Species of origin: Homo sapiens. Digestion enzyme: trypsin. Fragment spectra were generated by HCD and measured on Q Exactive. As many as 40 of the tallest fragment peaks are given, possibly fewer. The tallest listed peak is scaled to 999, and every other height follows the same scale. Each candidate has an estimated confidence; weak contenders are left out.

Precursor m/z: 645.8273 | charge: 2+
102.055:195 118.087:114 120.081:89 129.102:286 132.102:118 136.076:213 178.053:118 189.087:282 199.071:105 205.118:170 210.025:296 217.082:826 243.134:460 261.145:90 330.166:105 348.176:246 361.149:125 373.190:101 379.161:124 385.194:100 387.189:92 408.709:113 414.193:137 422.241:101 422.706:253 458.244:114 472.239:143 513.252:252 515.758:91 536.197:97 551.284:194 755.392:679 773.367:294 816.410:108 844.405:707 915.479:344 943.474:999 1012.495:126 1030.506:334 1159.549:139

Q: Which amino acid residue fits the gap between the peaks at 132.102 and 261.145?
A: Taking the difference yields 129.043, in agreement with glutamate (E), residue mass 129.043.

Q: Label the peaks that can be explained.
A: [(102.055, "imm E"), (132.102, "y1"), (136.076, "imm Y"), (189.087, "internal SE-CO"), (199.071, "internal SE-H2O"), (217.082, "internal SE"), (243.134, "y2-H2O"), (261.145, "y2"), (330.166, "y3-H2O"), (348.176, "y3"), (385.194, "b3"), (387.189, "b6^2"), (414.193, "b7-NH3^2"), (422.706, "b7^2"), (472.239, "b8^2"), (513.252, "b4"), (515.758, "b9^2"), (773.367, "b6"), (816.410, "a7"), (844.405, "b7"), (915.479, "a8"), (943.474, "b8"), (1012.495, "b9-H2O"), (1030.506, "b9"), (1159.549, "b10")]

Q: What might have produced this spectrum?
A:
1. NNRQPYAVSEL [high]

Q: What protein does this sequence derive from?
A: Large ribosomal subunit protein uL4 (RPL4, P36578), residues 47 to 57.

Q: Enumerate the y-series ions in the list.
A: y1, y2 and y3.

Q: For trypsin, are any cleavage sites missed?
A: The number of missed sites is 1: after R3.

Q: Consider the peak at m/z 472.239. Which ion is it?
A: It is b8^2 at m/z 472.239: the first 8 residues (NNRQPYAV), charge 2+.